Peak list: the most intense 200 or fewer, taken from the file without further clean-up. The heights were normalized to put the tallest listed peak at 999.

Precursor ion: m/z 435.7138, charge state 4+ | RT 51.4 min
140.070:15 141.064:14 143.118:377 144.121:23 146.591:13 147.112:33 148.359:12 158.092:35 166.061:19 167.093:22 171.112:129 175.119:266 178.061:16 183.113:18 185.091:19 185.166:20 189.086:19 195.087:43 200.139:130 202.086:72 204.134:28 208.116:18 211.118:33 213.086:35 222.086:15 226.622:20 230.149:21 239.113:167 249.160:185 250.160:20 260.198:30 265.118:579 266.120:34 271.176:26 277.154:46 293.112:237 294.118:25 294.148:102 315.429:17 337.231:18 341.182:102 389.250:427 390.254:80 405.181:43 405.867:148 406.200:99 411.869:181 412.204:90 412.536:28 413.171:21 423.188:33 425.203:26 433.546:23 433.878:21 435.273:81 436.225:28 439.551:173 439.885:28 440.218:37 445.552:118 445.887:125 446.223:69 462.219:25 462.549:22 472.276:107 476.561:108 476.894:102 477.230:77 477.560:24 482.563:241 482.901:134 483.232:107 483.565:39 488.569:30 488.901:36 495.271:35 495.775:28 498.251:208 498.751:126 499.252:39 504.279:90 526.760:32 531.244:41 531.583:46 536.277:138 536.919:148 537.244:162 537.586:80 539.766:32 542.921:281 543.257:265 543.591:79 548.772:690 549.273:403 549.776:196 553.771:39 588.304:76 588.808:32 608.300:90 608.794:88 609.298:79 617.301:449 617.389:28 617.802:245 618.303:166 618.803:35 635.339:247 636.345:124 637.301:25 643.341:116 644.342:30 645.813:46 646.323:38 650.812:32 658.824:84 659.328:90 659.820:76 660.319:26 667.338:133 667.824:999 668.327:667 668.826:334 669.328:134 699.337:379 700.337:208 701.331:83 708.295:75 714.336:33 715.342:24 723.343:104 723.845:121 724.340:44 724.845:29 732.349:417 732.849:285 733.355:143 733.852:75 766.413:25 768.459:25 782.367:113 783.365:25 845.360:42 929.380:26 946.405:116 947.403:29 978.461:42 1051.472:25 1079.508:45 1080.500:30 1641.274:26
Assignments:
  175.119 y1
  389.250 y3
  504.279 y4
  667.338 y5
  782.367 y6
  498.251 y8 2+
  548.772 y9 2+
  617.301 y10 2+
  411.869 y10 3+
  667.824 y11 2+
  445.552 y11 3+
  732.349 y12 2+
  488.569 y12 3+
  542.921 y13 3+
  277.154 b2
  158.092 y1-NH3
  271.176 y2-NH3
  978.461 y8-NH3
  1079.508 y9-NH3
  539.766 y9-H2O 2+
  608.300 y10-H2O 2+
  608.794 y10-NH3 2+
  658.824 y11-H2O 2+
  723.343 y12-H2O 2+
  249.160 a2
  211.118 internal TH-CO
  239.113 internal TH
  265.118 internal YE-CO
  293.112 internal YE
  250.160 a2 isotope
  266.120 internal YE-CO isotope
  294.118 internal YE isotope
  390.254 y3 isotope
  412.204 y10 3+ isotope
  412.536 y10 3+ 2nd isotope
  445.887 y11 3+ isotope
  446.223 y11 3+ 2nd isotope
  488.901 y12 3+ isotope
  498.751 y8 2+ isotope
  499.252 y8 2+ 2nd isotope
  543.257 y13 3+ isotope
  543.591 y13 3+ 2nd isotope
  549.273 y9 2+ isotope
  549.776 y9 2+ 2nd isotope
  609.298 y10-NH3 2+ isotope
  617.802 y10 2+ isotope
  618.303 y10 2+ 2nd isotope
  618.803 y10 2+ 3rd isotope
  659.328 y11-H2O 2+ isotope
  668.327 y11 2+ isotope
  668.826 y11 2+ 2nd isotope
  669.328 y11 2+ 3rd isotope
  723.845 y12-H2O 2+ isotope
  724.340 y12-H2O 2+ 2nd isotope
  724.845 y12-H2O 2+ 3rd isotope
  732.849 y12 2+ isotope
  733.355 y12 2+ 2nd isotope
  733.852 y12 2+ 3rd isotope
  783.365 y6 isotope
Sequence: IYETHTGRDYDTLR (0.99)
Modified residues: none | Theoretical neutral mass: 1738.8275 Da | Bond coverage: 11 of 13 | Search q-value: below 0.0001 | Organism: Bdellovibrio bacteriovorus | Residues whose order the peaks leave open: G7-R8, T12-L13

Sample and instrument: Sample details: organism: Bdellovibrio bacteriovorus; material: cells; extract: whole cell extract; method: Q Exactive, HCD, 120 min gradient. Cleavage enzyme: trypsin. Method used for fragmentation: HCD.